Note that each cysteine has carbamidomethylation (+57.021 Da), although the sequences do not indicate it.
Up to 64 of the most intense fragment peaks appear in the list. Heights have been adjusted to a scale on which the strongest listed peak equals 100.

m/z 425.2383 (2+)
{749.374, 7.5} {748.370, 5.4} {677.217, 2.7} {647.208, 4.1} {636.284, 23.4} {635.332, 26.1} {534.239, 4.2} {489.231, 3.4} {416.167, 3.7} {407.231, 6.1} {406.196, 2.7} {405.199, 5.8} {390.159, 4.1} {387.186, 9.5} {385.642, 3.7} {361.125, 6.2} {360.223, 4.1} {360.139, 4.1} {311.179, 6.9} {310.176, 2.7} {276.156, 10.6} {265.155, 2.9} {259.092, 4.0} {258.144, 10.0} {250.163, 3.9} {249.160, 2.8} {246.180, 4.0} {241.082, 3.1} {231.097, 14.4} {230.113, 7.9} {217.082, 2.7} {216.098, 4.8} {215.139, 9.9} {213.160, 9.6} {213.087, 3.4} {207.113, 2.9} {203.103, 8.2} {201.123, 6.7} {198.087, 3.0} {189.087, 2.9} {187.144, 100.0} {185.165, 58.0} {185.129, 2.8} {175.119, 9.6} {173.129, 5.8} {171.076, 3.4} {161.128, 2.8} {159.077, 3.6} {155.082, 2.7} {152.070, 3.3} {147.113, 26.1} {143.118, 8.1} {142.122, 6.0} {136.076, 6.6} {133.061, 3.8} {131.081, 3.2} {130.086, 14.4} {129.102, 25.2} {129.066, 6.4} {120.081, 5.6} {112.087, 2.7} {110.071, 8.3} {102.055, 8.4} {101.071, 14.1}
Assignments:
y1+ +K: 147.11
y2+ +V: 246.18
y3+ +N: 360.22
y6+ +SST: 635.33
b2+ +TI: 215.14
y1-H2O+: 129.10
y1-NH3+: 130.09
a2+: 187.14
int(SSTN): 390.16
What it could be:
- TISSTNVK (high, 95%)
Modified residues: none
Calculated mass: 848.4603 Da
Precursor mass error: +2.0 ppm
Measured neutral mass: 848.462 Da

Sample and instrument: Protein cleavage by trypsin. Data were collected with HCD fragmentation on Q Exactive HF.